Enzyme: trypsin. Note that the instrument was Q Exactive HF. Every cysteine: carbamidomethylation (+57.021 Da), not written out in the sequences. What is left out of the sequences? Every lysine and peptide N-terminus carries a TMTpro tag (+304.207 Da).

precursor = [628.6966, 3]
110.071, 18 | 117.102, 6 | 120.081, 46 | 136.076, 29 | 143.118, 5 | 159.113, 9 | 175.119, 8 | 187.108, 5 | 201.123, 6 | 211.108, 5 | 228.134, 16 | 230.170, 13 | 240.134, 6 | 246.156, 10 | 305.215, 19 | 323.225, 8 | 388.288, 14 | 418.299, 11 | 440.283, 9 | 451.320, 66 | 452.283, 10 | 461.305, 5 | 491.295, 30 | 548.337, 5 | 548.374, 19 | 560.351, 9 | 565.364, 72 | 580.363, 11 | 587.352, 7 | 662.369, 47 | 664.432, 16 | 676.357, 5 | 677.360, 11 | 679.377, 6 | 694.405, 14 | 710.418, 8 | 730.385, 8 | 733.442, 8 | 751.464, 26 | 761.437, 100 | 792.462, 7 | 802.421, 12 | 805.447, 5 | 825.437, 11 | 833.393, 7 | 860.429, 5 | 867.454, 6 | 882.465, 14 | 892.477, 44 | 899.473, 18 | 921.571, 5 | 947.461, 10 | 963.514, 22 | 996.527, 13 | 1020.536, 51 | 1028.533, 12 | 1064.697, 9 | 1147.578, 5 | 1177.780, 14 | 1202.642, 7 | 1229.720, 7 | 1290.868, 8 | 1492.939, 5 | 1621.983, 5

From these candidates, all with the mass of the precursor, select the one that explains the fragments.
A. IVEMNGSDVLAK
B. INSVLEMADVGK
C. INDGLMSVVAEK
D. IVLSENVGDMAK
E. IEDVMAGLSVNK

E
Number of matched b and y ions: 2 for A, 2 for B, 3 for C, 3 for D and 11 for E.

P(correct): 0.99
Interpreted peaks: 451.320 (y1 +K), 565.364 (y2 +N), 664.432 (y3 +V), 751.464 (y4 +S), 921.571 (y6 +GL), 418.299 (b1 +I), 662.369 (b3 +ED), 761.437 (b4 +V), 892.477 (b5 +M), 963.514 (b6 +A), 1020.536 (b7 +G), 548.337 (y2-NH3), 452.283 (y6-H2O^2), 1202.642 (b9-H2O), 733.442 (a4), 159.113 (int(SV-CO)), 187.108 (int(SV)), 201.123 (int(LS)), 305.215 (intact tag)